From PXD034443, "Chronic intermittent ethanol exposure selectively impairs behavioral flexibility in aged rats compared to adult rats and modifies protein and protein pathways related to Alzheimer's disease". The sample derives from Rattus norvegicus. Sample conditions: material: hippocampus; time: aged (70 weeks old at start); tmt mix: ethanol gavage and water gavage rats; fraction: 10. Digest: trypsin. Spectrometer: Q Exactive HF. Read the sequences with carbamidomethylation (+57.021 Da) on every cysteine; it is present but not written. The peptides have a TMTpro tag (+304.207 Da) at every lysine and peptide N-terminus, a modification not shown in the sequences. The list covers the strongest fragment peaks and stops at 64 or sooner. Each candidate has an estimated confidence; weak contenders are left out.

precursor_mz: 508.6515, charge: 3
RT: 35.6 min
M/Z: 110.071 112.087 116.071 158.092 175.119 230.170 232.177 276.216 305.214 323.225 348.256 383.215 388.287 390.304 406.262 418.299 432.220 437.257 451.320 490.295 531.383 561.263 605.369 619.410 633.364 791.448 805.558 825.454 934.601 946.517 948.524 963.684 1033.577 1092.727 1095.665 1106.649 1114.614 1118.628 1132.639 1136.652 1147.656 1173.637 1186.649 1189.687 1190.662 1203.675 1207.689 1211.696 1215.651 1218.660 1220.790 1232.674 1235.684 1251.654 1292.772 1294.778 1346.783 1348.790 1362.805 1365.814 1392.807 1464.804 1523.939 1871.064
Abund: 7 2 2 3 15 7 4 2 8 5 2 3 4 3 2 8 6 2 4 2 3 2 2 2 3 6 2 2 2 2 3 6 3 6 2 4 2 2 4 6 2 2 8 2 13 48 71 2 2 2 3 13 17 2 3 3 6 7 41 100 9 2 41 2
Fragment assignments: 175.119 is y(1), 432.220 is y(3), 561.263 is y(4), 1106.649 is y(6), 418.299 is b(1), 531.383 is b(2), 963.684 is b(3), 1092.727 is b(4), 1220.790 is b(5), 158.092 is y(1)-NH3, 390.304 is a(1), 1523.939 is prec, 112.087 is R-NH3 immonium, 305.214 is cleaved tag
Sequence: ILKEQER
Match confidence: 90%
Mods: only the fixed ones
Monoisotopic mass: 1522.9328 Da
Precursor error: -0.1 ppm
Backbone bonds with an ion: 6 of 6
From protein: Stress-induced-phosphoprotein 1 (Stip1, O35814)